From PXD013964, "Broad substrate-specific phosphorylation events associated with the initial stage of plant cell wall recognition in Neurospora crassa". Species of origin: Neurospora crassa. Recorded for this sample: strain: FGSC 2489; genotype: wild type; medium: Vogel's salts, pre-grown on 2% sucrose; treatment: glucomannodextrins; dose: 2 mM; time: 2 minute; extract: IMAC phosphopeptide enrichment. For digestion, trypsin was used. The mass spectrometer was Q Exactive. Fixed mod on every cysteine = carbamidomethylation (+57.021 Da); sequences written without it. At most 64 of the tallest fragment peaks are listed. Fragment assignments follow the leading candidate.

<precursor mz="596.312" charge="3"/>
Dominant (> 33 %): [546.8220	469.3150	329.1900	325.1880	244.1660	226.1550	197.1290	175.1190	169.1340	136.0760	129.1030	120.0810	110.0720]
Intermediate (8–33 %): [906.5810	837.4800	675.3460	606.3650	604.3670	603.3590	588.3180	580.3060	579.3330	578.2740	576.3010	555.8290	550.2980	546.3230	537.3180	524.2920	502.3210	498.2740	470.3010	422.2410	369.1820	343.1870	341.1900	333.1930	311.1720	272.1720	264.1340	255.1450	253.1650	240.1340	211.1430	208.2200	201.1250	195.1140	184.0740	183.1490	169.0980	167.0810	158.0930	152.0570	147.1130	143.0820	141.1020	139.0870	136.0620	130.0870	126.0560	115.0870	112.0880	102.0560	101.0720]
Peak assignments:
m/z 147.1130: y(1)
m/z 244.1660: y(2)
m/z 469.3150: y(4)
m/z 837.4800: y(8)
m/z 169.0980: b(2)
m/z 240.1340: b(3)
m/z 311.1720: b(4)
m/z 550.2980: b(7)
m/z 129.1030: y(1)-H2O
m/z 130.0870: y(1)-NH3
m/z 226.1550: y(2)-H2O
m/z 141.1020: a(2)
m/z 102.0560: immonium E
Assignment: PAAAPAAAAEEPAEAPKPK
How sure: 90%
Modifications: none
Molecular formula: C79H127N21O26
Cleavages seen: 8 of 18
Precursor neutral mass: 1785.914 Da